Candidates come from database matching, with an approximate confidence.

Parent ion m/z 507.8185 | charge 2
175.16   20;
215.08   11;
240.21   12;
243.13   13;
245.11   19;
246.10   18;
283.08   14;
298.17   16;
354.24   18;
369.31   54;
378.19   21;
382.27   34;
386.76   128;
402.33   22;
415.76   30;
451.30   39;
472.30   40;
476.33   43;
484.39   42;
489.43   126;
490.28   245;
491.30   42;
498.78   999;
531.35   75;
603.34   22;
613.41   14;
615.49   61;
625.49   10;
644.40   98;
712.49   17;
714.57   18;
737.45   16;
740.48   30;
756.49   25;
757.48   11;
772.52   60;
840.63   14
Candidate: IEKIEVKR
Estimated probability: 0.99
Mass error: -0.9 ppm
Intensity explained: 62%
Backbone bonds with an ion: 7 of 7
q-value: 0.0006
From protein: Large ribosomal subunit protein bL19 (rplS, A6QGE1)
Location: 83-90
Measured neutral mass: 1013.622 Da
Assigned peaks: 175.16 = y1, 354.24 = b3-NH3, 386.76 = y6++, 402.33 = y3, 451.30 = y7++, 484.39 = b4, 498.78 = p-H2O++, 531.35 = y4, 613.41 = b5, 644.40 = y5, 712.49 = b6, 772.52 = y6

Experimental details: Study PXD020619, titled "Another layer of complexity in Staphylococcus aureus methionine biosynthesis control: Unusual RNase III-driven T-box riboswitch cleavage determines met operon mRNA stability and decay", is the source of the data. The sample was taken from Staphylococcus aureus subsp. aureus str. Newman. The proteins were cleaved with trypsin. Fragment masses are of low resolution, good to about 0.5 m/z.